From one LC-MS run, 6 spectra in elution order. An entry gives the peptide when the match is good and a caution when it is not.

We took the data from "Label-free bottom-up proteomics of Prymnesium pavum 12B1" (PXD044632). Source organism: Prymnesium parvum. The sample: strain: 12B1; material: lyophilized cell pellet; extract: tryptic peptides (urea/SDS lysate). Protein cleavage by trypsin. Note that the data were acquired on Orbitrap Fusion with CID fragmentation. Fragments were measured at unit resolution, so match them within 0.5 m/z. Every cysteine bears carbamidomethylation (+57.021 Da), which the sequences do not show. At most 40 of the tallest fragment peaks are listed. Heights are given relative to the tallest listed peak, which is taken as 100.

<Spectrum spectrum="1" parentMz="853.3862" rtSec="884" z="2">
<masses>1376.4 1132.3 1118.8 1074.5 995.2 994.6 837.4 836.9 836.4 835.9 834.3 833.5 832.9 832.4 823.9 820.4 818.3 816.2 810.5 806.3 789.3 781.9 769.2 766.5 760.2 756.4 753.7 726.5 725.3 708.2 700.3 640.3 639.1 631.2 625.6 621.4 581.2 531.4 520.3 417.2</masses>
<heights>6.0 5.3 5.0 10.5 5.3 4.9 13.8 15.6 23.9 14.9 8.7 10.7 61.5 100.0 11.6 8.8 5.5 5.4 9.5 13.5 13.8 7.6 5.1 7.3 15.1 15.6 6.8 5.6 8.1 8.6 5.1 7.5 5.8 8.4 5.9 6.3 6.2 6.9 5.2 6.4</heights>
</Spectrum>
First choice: no confident match

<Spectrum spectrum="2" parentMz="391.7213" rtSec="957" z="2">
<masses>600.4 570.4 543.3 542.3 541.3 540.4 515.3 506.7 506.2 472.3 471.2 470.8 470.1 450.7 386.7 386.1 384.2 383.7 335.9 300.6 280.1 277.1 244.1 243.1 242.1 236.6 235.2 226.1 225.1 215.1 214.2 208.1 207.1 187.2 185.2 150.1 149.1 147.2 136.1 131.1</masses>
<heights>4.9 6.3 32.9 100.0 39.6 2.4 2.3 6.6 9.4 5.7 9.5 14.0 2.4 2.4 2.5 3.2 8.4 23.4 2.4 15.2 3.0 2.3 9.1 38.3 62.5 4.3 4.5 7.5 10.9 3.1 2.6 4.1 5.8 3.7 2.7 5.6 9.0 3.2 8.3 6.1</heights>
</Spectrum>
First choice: LQPAEPK
Confidence in the match: low
Marked peaks: 147.2: y1, 541.3: y5, 242.1: b2, 225.1: b2-NH3, 214.2: a2

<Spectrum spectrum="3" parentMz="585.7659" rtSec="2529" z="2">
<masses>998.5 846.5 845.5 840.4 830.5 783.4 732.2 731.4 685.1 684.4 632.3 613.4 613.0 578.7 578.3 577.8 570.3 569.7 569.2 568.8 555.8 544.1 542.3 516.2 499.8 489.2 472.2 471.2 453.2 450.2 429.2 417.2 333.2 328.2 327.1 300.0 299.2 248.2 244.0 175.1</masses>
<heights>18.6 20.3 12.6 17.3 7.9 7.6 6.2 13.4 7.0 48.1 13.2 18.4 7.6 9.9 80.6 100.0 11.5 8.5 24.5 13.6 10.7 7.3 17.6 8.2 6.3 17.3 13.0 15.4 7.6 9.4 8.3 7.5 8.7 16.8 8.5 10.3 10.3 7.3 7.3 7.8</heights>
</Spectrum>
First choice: no reliable match

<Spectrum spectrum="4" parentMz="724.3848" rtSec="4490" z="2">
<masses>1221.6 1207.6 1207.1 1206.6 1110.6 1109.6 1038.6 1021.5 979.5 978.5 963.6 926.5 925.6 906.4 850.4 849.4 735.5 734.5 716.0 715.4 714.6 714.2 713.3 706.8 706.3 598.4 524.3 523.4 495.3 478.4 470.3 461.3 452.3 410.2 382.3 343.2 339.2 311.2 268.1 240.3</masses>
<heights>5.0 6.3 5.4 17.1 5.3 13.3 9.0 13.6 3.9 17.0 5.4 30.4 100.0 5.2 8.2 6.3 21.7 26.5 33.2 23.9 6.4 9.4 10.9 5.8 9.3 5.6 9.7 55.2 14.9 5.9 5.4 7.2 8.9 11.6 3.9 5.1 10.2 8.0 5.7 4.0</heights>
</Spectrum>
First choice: APAVAIPAYYQQR
Confidence in the match: moderate
Marked peaks: 925.6: y7, 1038.6: y8, 1109.6: y9, 240.3: b3, 339.2: b4, 410.2: b5, 523.4: b6, 1021.5: y8-NH3, 311.2: a4, 382.3: a5, 495.3: a6, 715.4: precursor-H2O 2+, 524.3: b6 iso1, 926.5: y7 iso1, 1110.6: y9 iso1

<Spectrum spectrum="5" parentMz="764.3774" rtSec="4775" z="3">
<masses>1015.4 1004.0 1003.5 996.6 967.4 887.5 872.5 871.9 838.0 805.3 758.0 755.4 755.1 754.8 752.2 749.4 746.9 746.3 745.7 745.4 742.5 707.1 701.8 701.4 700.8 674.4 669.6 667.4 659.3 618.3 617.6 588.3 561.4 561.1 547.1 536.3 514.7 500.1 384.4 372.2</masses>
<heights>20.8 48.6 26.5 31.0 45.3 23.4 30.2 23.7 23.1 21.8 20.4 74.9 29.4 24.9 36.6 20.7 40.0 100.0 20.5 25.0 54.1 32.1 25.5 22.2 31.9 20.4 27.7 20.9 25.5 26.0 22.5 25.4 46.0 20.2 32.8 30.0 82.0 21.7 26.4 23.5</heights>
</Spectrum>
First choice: none found

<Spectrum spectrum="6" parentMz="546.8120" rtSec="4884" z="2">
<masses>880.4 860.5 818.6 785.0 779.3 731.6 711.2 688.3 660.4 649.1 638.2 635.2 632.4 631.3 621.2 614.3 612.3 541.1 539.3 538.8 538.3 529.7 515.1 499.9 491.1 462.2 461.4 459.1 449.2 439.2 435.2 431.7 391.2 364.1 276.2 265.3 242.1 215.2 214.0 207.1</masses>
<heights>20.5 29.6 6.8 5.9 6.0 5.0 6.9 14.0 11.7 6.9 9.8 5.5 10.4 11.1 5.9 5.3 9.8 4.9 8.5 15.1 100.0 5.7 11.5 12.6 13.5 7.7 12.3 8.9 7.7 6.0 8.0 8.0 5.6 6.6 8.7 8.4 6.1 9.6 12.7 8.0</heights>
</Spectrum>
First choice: unassigned